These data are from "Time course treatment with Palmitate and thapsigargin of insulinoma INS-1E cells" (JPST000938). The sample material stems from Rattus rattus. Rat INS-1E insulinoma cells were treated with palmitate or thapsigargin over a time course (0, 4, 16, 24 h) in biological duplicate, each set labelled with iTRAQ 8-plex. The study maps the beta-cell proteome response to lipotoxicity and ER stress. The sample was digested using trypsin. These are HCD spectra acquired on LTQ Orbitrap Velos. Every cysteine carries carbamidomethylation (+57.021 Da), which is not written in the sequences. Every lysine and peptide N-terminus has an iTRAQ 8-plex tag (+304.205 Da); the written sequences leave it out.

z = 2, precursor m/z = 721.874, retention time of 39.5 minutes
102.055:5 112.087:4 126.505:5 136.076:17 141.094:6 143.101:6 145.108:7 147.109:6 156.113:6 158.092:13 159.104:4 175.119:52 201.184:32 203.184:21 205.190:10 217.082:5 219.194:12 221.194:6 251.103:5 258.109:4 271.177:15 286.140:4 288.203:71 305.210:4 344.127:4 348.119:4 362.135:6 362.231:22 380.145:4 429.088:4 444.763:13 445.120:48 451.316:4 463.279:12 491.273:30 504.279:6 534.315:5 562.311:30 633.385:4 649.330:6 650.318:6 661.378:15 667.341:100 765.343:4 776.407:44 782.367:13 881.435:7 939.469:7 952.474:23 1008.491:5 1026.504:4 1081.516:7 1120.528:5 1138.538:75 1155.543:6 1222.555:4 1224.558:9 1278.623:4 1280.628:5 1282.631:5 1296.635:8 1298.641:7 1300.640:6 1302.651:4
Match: GEAVDYSELR (confident, 99%)
Share of listed intensity explained: 63%; From protein: Histone acetyltransferase KAT6A (Kat6a, Q5TKR9); Position in protein: 427-436; Residues whose order the peaks leave open: none
Peak annotations: 667.341 is y5 | 288.203 is y2 | 175.119 is y1 | 776.407 is b5 | 491.273 is b2 | 562.311 is b3 | 952.474 is y8 | 362.231 is b1 | 136.076 is Y immonium | 271.177 is y2-NH3 | 661.378 is b4 | 158.092 is y1-NH3 | 782.367 is y6 | 463.279 is a2 | 881.435 is y7 | 1081.516 is y9 | 939.469 is b6 | 504.279 is y4 | 1155.543 is b8 | 650.318 is y5-NH3 | 362.135 is internal-YSE-H2O | 649.330 is y5-H2O | 534.315 is a3 | 217.082 is internal-SE | 102.055 is E immonium | 251.103 is internal-YS | 1008.491 is b7-H2O | 305.210 is intact tag | 633.385 is a4 | 286.140 is internal-AVD | 380.145 is internal-YSE | 1026.504 is b7 | 112.087 is R-NH3 immonium | 765.343 is y6-NH3